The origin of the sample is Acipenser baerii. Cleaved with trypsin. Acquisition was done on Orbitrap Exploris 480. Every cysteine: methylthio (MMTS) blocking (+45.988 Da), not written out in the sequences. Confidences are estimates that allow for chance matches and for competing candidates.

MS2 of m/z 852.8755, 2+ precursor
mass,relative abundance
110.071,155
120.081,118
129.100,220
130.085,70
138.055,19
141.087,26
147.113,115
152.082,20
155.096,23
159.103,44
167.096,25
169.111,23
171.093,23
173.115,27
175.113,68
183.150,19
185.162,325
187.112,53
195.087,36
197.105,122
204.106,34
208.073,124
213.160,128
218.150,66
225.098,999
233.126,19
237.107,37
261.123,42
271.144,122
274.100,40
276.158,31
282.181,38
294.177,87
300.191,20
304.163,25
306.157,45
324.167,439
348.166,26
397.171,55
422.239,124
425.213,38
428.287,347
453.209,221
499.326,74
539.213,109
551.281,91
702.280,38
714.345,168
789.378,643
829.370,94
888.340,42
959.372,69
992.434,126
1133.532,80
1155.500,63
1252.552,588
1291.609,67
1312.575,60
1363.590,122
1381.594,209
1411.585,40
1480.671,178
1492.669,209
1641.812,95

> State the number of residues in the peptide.
14 residues long.

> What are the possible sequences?
1) SHVEPYYDYEGAFK	99%

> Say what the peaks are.
* 147.113 = y1
* 294.177 = y2
* 422.239 = y4
* 551.281 = y5
* 714.345 = y6
* 829.370 = y7
* 992.434 = y8
* 1155.500 = y9
* 1252.552 = y10
* 1381.594 = y11
* 1480.671 = y12
* 225.098 = b2
* 324.167 = b3
* 453.209 = b4
* 1411.585 = b12
* 130.085 = y1-NH3
* 1363.590 = y11-H2O
* 306.157 = b3-H2O
* 197.105 = a2
* 425.213 = a4
* 233.126 = int. PY-CO
* 261.123 = int. PY
* 539.213 = int. PYYD
* 702.280 = int. PYYDY
* 110.071 = imm H
* 120.081 = imm F

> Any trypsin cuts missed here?
None present.

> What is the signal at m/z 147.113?
m/z: 147.113 | Ion: y1 | Description: the last residue (K), charge 1+

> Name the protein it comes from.
Transferrin-like domain-containing protein (EOD39_6957, A0A444U8B4, Acipenser ruthenus), residues 196 to 209; it is shared, with other genes numbering 4.

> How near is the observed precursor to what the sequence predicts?
Error -6.0 ppm vs. calculated m/z 852.8807.